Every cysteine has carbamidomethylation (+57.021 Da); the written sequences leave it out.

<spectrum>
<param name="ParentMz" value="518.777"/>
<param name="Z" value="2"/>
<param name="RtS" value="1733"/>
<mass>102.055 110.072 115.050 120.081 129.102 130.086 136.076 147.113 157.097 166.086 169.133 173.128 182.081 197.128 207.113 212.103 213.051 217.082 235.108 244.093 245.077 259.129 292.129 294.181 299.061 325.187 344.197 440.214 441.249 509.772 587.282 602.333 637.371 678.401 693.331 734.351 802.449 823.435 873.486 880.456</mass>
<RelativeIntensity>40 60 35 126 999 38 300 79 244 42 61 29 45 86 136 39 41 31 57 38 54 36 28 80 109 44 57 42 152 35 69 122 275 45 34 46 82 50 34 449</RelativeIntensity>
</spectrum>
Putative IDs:
- GVGGEPVFFK | confident
Elemental formula: C50H73N11O13; Matched intensity: 65%; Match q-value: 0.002; From protein: Glutamate-1-semialdehyde 2,1-aminomutase (hemL, Q5ZVA6); Residues: 28-37; Precursor neutral mass: 1035.539 Da; Residues the ladder does not order: G1-V2, G4-E5, P6-V7
Peak annotations: 102.055: imm. E | 115.050: int GG | 120.081: imm. F | 129.102: a2 | 130.086: y1-NH3 | 147.113: y1 | 157.097: b2 | 169.133: int PV-CO | 197.128: int PV | 244.093: int GGE | 294.181: y2 | 344.197: int PVF | 441.249: y3 | 509.772: precursor-H2O++ | 637.371: y5 | 823.435: y7 | 880.456: y8

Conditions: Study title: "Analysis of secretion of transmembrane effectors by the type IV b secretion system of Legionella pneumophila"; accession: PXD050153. The sample under study is from Legionella pneumophila. The sample was digested using trypsin. How were the spectra acquired? On Q Exactive, using HCD.